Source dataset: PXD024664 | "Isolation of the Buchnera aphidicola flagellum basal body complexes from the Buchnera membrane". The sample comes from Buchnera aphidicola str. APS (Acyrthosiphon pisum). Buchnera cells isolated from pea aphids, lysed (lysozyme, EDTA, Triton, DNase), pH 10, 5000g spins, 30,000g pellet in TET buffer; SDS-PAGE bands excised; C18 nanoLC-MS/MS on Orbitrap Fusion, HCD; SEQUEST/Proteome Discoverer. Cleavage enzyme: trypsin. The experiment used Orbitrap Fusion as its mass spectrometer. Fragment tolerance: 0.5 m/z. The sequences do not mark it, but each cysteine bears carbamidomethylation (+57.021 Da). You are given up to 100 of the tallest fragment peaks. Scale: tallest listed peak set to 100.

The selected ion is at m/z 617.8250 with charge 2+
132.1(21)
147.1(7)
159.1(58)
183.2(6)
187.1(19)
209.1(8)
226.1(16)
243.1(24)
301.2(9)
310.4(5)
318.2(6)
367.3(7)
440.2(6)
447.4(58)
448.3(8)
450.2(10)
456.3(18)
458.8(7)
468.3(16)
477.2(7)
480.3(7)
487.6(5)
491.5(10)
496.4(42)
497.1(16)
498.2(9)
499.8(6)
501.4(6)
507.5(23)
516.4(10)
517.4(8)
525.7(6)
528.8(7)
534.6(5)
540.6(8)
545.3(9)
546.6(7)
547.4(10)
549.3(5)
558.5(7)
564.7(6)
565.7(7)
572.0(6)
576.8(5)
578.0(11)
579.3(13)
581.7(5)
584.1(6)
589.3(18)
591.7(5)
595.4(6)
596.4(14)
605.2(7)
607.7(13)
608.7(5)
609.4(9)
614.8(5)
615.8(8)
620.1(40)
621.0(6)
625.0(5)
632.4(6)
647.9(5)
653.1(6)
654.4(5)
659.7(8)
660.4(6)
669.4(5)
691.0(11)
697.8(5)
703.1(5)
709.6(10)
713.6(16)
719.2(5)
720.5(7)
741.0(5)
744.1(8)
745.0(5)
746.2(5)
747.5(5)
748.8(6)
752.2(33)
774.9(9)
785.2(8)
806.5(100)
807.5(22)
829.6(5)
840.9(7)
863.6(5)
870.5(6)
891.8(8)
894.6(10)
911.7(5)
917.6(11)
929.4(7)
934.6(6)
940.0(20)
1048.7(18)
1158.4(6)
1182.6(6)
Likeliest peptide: SVNQPIQTGYK
Confidence: almost certain
Not ruled out: none
Formula: C54H87N15O18
Backbone bonds with an ion: 9 of 10
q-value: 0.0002
Identified fragments: y7 at 806.5 | a2 at 159.1 | y7 iso1 at 807.5 | b2 at 187.1 | y9 at 1048.7 | y4 at 468.3 | y5 at 596.4 | y5-NH3 at 579.3 | y8-NH3 at 917.6 | y6 at 709.6 | b3 at 301.2 | y3 at 367.3 | y1 at 147.1 | y8 at 934.6 | y2 at 310.4